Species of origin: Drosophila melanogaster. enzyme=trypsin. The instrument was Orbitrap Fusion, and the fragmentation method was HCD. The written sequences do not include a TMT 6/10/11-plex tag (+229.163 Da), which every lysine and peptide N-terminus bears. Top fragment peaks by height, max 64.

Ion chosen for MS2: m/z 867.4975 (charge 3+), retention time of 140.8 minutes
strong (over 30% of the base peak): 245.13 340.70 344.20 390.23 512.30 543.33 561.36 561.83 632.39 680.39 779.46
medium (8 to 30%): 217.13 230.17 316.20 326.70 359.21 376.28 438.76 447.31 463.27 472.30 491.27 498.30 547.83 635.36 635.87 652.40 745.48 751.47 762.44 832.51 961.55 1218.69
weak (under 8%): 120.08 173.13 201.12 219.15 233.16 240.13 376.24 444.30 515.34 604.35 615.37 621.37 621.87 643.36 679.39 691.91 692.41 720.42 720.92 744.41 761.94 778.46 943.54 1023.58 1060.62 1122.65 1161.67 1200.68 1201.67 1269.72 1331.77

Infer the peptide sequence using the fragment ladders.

The 3+ precursor ion, m/z 867.4975, has neutral mass 2599.471 Da.

We read the y series from the C-terminus, starting from water plus a proton (19.018):
y1 376.28: +357.26 = K(+229.16)
y2 447.31: +71.03 = A
y3 561.36: +114.05 = N
y4 632.39: +71.03 = A
y5 745.48: +113.09 = L/I
y6 832.51: +87.03 = S
y7 961.55: +129.04 = E
y8 1060.62: +99.07 = V
y9 1161.67: +101.05 = T
y10 1218.69: +57.02 = G
y11 1331.77: +113.08 = L/I
From the last y ion to the whole peptide (MH+): 1268.71 = a gap, left open

Reading the b ions from the N-terminus, with a proton (1.007) as the start:
b1 359.21: +358.20 = E with the terminal +229.16
b2 472.30: +113.09 = L/I
b3 543.33: +71.03 = A
b4 680.39: +137.06 = H
b5 779.46: +99.07 = V
b7 1023.58: +244.12 = possibly F + P, or L/I + M (order not shown)
b8 1122.65: +99.07 = V
b9 1269.72: +147.07 = F

What the steps support is ELAHV[244.12]VFLGTVESLANAK; they leave the rest open. L is written for L/I.

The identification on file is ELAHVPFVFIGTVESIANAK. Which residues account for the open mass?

244.12 = PF (calculated 244.121)
Its calculated mass is 2599.478 Da, and the precursor gives 2599.471.

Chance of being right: 99%
Labelled peaks: b5 779.46, b4 680.39, b3 543.33, y4 632.39, b4++ 340.70, int(PF) 245.13, int(VPF) 344.20, b7++ 512.30, b5++ 390.23, y3 561.36, b8++ 561.83, y1 376.28, int(PF-CO) 217.13, y2 447.31, y7 961.55, y6 832.51, tag ion 230.17, b9++ isotope 635.87, b9++ 635.36, a4 652.40, b2 472.30, y10 1218.69, y5 745.48, a5 751.47, int(PFVF) 491.27, b6++ 438.76, b12-H2O++ isotope 762.44, b1 359.21, b12-H2O++ 761.94, y8 1060.62, b10++ isotope 692.41, b11++ isotope 720.92, b10++ 691.91, imm F 120.08, y9 1161.67, a3 515.34, b8 1122.65, y7-H2O 943.54, b7 1023.58, int(TV-CO) 173.13, y10-NH3 1201.67, b11++ 720.42, a2 444.30, y11 1331.77, y10-H2O 1200.68, int(TV) 201.12, y4-NH3 615.37, int(PFVFI) 604.35, b9 1269.72